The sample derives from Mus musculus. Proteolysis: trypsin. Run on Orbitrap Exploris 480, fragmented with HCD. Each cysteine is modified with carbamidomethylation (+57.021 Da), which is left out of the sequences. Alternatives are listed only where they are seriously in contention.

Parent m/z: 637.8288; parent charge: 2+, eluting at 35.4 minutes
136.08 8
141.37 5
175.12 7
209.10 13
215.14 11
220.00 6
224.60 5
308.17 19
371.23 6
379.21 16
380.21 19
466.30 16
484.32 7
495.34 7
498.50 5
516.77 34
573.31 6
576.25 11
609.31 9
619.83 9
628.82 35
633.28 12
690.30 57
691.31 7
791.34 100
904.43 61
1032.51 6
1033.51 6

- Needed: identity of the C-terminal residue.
  Arginine [R].

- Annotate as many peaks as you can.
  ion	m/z
y1+	175.12
y5+	576.25
y6+	633.28
y7+	690.30
y8+	791.34
y9+	904.43
y10+	1032.51
y10++	516.77
y11++	573.31
b3+	371.23
b4-H2O+	466.30
a2+	215.14
prec-H2O++	628.82
y10+ isotope	1033.51

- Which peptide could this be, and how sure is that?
  ELKLTGGPGCSR
Posterior probability: 99%

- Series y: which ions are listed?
  y1, y5, y6, y7, y8, y9, y10 and y11.

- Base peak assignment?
  The peak at m/z 791.34 comes from y8+, that is, the last 8 residues (TGGPGCSR), charge 1+.

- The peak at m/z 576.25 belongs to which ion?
  m/z 576.25 corresponds to y5+, i.e. the last 5 residues (PGCSR), charge 1+.

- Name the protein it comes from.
  FH1/FH2 domain-containing protein 1 (Fhod1, Q6P9Q4), residues 665 to 676.